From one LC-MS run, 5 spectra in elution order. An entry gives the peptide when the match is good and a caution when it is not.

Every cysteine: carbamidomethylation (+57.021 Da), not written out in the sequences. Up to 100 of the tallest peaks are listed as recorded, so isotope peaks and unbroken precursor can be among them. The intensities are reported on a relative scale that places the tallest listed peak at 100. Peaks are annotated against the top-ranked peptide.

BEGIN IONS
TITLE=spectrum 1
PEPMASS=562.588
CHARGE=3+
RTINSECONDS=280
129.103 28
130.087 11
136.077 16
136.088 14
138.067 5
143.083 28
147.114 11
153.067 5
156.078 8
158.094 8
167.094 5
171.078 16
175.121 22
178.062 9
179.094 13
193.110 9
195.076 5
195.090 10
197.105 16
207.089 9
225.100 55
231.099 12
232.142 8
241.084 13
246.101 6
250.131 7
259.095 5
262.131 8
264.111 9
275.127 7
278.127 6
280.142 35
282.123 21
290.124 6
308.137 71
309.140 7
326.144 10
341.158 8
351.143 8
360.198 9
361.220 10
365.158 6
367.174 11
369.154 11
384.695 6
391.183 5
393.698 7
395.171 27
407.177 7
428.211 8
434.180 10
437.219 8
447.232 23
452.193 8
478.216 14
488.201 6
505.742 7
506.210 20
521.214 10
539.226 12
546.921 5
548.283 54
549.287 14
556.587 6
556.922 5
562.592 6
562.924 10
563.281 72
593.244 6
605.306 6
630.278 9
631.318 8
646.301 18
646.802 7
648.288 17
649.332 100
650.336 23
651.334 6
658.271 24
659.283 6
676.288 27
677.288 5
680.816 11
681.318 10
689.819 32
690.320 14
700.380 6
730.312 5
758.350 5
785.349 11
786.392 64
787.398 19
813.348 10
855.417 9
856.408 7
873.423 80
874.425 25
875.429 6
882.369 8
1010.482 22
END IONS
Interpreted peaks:
175.121 y1 +R
232.142 y2 +G
360.198 y3 +Q
447.232 y4 +S
548.283 y5 +T
649.332 y6 +T
786.392 y7 +H
393.698 y7²⁺
873.423 y8 +S
437.219 y8²⁺
1010.482 y9 +H
505.742 y9²⁺
646.301 y12²⁺ +GSH
689.819 y13²⁺ +S
758.350 y14²⁺ +H
171.078 b2 +[Delta:H(2)C(2)]-SG
308.137 b3 +H
395.171 b4 +S
452.193 b5 +G
539.226 b6 +S
676.288 b7 +H
813.348 b8 +H
407.177 b8²⁺
158.094 y1-NH3
631.318 y6-H2O
384.695 y7-H2O²⁺
855.417 y8-H2O
428.211 y8-H2O²⁺
680.816 y13-H2O²⁺
153.067 b2-H2O
290.124 b3-H2O
434.180 b5-H2O
521.214 b6-H2O
658.271 b7-H2O
882.369 b9-H2O
143.083 a2
280.142 a3
367.174 a4
648.288 a7
785.349 a8
556.587 prec-H2O³⁺
562.592 prec³⁺
167.094 int. GH-CO
195.090 int. GH
197.105 int. HS-CO
207.089 int. HS-H2O
225.100 int. HS
264.111 int. GHS-H2O
275.127 int. HH
282.123 int. GHS
369.154 int. HSGS
309.140 b3 isotope
549.287 y5 isotope
556.922 prec-H2O³⁺ isotope
562.924 prec³⁺ isotope
646.802 y12²⁺ isotope
650.336 y6 isotope
677.288 b7 isotope
681.318 y13-H2O²⁺ isotope
690.320 y13²⁺ isotope
787.398 y7 isotope
874.425 y8 isotope
875.429 y8 2nd isotope
Candidate sequences:
* [Delta:H(2)C(2)]-SGHSGSHHSHTTSQGR: 0.90
Measured neutral mass: 1684.742 Da

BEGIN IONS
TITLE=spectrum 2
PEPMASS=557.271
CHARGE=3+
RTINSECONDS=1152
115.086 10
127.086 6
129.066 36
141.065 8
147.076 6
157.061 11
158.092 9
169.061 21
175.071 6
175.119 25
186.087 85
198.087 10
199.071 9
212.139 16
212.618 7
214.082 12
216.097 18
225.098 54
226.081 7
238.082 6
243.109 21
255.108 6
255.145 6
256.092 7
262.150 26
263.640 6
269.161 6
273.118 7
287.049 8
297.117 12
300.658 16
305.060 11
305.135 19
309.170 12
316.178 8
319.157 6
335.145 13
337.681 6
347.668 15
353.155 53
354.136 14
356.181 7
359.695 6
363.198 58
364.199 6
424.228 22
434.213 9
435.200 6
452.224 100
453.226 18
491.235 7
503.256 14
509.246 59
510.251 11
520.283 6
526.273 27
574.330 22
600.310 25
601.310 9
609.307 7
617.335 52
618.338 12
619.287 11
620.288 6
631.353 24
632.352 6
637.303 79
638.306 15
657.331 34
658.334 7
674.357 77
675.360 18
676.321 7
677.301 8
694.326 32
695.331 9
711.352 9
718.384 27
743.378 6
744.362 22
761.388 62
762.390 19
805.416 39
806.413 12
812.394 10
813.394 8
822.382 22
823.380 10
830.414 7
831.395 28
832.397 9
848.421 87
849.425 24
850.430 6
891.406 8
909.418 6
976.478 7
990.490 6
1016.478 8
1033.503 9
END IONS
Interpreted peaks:
175.119 y1 +R
262.150 y2 +S
363.198 y3 +T
520.283 y4 +R[Deamidated]
617.335 y5 +P
309.170 y5²⁺
674.357 y6 +G
337.681 y6²⁺
761.388 y7 +S
848.421 y8 +S
976.478 y9 +Q
1033.503 y10 +G
225.098 b2 +HS
353.155 b3 +Q
452.224 b4 +V
509.246 b5 +G
637.303 b6 +Q
319.157 b6²⁺
694.326 b7 +G
347.668 b7²⁺
822.382 b8 +Q
909.418 b9 +S
158.092 y1-NH3
503.256 y4-NH3
600.310 y5-NH3
300.658 y5-NH3²⁺
657.331 y6-NH3
743.378 y7-H2O
744.362 y7-NH3
830.414 y8-H2O
831.395 y8-NH3
1016.478 y10-NH3
335.145 b3-H2O
434.213 b4-H2O
435.200 b4-NH3
491.235 b5-H2O
619.287 b6-H2O
676.321 b7-H2O
677.301 b7-NH3
891.406 b9-H2O
424.228 a4
609.307 a6
147.076 int. SS-CO
157.061 int. SS-H2O
175.071 int. SS
186.087 int. GQ
198.087 int. SQ-H2O
216.097 int. SQ
243.109 int. GQG
255.108 int. GQS-H2O
255.145 int. PR[Deamidated]
273.118 int. GQS
364.199 y3 isotope
453.226 b4 isotope
510.251 b5 isotope
601.310 y5-NH3 isotope
618.338 y5 isotope
620.288 b6-H2O isotope
638.306 b6 isotope
658.334 y6-NH3 isotope
675.360 y6 isotope
695.331 b7 isotope
762.390 y7 isotope
823.380 b8 isotope
832.397 y8-NH3 isotope
849.425 y8 isotope
850.430 y8 2nd isotope
Candidate sequences:
* HSQVGQGQSSGPR[Deamidated]TSR: 0.90
Measured neutral mass: 1668.791 Da

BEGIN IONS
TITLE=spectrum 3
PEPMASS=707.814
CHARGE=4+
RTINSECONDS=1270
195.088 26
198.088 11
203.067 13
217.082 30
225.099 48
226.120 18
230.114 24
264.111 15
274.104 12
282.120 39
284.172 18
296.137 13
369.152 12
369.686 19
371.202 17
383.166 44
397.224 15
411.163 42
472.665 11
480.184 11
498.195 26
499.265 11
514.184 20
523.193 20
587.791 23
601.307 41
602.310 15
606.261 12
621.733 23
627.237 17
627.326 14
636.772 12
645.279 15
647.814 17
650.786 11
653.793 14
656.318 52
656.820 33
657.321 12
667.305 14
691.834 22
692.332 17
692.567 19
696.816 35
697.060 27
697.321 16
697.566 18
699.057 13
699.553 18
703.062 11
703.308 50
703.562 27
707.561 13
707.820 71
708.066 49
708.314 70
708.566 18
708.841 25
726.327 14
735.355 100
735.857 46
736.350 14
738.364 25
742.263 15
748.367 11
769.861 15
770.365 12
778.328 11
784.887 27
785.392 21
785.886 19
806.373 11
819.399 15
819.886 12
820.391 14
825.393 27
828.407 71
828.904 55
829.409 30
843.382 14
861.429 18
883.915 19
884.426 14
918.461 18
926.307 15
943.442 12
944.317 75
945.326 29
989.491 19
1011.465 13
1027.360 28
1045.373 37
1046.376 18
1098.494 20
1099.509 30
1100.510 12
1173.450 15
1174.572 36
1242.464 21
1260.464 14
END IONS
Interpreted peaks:
284.172 y2 +HK
371.202 y3 +S
499.265 y4 +Q
627.326 y5 +Q
861.429 y7 +PH
918.461 y8 +G
989.491 y9 +A
1174.572 y11 +GQ
587.791 y11²⁺
656.318 y12²⁺ +H
691.834 y13²⁺ +A
735.355 y14²⁺ +S
784.887 y15²⁺ +V
828.407 y16²⁺ +S
653.793 y25⁴⁺
217.082 b2 +SE
274.104 b3 +G
411.163 b4 +H
498.195 b5 +S
627.237 b6 +E
742.263 b7 +D
944.317 b9 +SD
472.665 b9²⁺
1045.373 b10 +T
523.193 b10²⁺
1260.464 b12 +QS
647.814 y12-NH3²⁺
819.399 y16-H2O²⁺
819.886 y16-NH3²⁺
883.915 y17-NH3²⁺
480.184 b5-H2O
926.307 b9-H2O
1027.360 b10-H2O
514.184 b10-H2O²⁺
1242.464 b12-H2O
621.733 b12-H2O²⁺
383.166 a4
703.308 prec-H2O⁴⁺
703.562 prec-NH3⁴⁺
195.088 int. GH
203.067 int. DS
225.099 int. HS
226.120 int. AGP
230.114 int. TQ
264.111 int. GHS-H2O
282.120 int. GHS
296.137 int. SAH
656.820 y12²⁺ isotope
657.321 y12²⁺ 2nd isotope
692.332 y13²⁺ isotope
735.857 y14²⁺ isotope
785.392 y15²⁺ isotope
785.886 y15²⁺ 2nd isotope
820.391 y16-NH3²⁺ isotope
828.904 y16²⁺ isotope
829.409 y16²⁺ 2nd isotope
945.326 b9 isotope
1046.376 b10 isotope
Candidate sequences:
* SEGHSEDSDTQSVSAHGQAGPHQQSHK: 0.99
Measured neutral mass: 2827.227 Da

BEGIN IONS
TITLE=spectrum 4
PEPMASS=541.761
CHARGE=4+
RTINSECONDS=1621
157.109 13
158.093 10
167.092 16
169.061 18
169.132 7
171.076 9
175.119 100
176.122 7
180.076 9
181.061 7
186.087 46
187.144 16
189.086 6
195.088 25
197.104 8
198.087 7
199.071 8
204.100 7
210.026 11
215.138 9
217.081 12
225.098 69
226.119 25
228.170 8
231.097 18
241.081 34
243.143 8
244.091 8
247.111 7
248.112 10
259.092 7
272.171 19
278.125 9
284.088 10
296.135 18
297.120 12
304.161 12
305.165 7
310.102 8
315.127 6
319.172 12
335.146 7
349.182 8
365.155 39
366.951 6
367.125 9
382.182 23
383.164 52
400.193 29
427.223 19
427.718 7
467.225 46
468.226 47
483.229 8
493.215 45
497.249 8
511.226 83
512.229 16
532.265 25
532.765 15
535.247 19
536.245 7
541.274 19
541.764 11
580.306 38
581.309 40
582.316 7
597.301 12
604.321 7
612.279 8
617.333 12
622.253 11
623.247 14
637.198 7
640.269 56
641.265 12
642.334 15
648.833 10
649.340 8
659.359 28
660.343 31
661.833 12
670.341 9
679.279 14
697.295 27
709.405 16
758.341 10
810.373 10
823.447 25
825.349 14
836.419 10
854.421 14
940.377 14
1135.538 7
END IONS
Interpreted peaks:
175.119 y1 +R
660.343 y6
854.421 y8 +GH
427.718 y8²⁺
670.341 y12²⁺
225.098 b2 +HS
296.135 b3 +A
383.164 b4 +S
511.226 b5 +Q
640.269 b6 +E
697.295 b7 +G
825.349 b8 +Q
940.377 b9 +D
157.109 y1-H2O
158.093 y1-NH3
642.334 y6-H2O
836.419 y8-H2O
497.249 y9-NH3²⁺
604.321 y11-NH3²⁺
661.833 y12-NH3²⁺
278.125 b3-H2O
365.155 b4-H2O
493.215 b5-H2O
247.111 b5-H2O²⁺
622.253 b6-H2O
623.247 b6-NH3
679.279 b7-H2O
197.104 a2
483.229 a5
541.764 prec⁴⁺
167.092 int. GH-CO
186.087 int. GQ
187.144 int. TI-CO
189.086 int. DT-CO
195.088 int. GH
199.071 int. DT-H2O
215.138 int. TI
217.081 int. DT
244.091 int. QD
297.120 int. QEG-H2O
315.127 int. QEG
176.122 y1 isotope
512.229 b5 isotope
Candidate sequences:
* HSASQEGQDTIRGHPGSSR[Deamidated]R: 0.55
* HSASQEGQDTIR[Deamidated]GHPGSSRR: 0.20
Positional isomers that this scan does not fully resolve.
Measured neutral mass: 2163.015 Da

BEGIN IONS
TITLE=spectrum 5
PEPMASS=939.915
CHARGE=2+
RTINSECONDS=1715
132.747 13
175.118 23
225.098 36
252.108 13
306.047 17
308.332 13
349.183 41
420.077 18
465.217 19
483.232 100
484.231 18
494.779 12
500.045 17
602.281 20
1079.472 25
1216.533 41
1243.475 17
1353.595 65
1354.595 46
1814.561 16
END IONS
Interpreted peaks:
175.118 y1 +R
349.183 y3 +SS
1079.472 y10
1216.533 y11 +H
1353.595 y12 +H
225.098 b2 +HS
1354.595 y12 isotope
Candidate sequences:
* HSGSRHHEAASWADSSR as its M+1 isotope: 0.90
Measured neutral mass: 1877.815 Da (M+1 peak)

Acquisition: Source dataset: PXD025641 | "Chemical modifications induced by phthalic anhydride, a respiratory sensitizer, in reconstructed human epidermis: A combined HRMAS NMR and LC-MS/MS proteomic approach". The biological material was derived from Homo sapiens. Sample details: material: reconstructed human epidermis; treatment: phthalic anhydride (13C). Digested with trypsin. MS instrument: Q Exactive HF.